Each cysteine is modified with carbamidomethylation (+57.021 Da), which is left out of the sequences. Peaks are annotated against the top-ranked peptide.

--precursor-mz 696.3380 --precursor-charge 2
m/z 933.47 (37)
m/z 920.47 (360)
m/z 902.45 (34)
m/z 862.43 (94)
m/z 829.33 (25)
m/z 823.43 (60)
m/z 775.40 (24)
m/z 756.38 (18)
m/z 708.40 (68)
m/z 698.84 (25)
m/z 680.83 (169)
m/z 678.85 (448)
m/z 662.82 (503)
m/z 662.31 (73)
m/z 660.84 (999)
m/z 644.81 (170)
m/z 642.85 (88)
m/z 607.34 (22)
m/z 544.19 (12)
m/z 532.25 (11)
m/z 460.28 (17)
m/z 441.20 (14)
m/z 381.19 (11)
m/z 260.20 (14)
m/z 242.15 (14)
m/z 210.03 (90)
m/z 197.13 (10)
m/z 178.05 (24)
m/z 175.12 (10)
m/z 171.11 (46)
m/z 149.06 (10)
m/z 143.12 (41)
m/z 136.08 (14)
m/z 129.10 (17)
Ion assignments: y2 +LK = 260.20 | y4 +AE = 460.28 | y5 +F = 607.34 | y6 +T = 708.40 | y7 +D = 823.43 | y8 +P = 920.47 | b2 +GL = 171.11 | b3 +A = 242.15 | y1-H2O = 129.10 | a2 = 143.12
First choice: GLADDPDTFAELK [near certain]
Intensity explained: 18% | Bonds covered: 8 of 12 | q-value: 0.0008 | Residues the ladder does not order: G1-L2, A10-E11, L12-K13

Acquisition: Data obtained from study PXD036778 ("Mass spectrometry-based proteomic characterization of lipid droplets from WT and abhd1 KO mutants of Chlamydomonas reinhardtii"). In terms of species, the sample is from Chlamydomonas reinhardtii. Lipid droplets were isolated from nitrogen-starved Chlamydomonas reinhardtii wild type and two abhd1 insertional knockout mutants. Label-free proteomics compares the LD protein composition between the mutants and wild type, with three replicates each. Sample conditions: material: isolated lipid droplets; treatment: nitrogen starvation; genotype: abhd1-1 knockout. The proteins had been digested by trypsin. Data were collected on Q Exactive HF.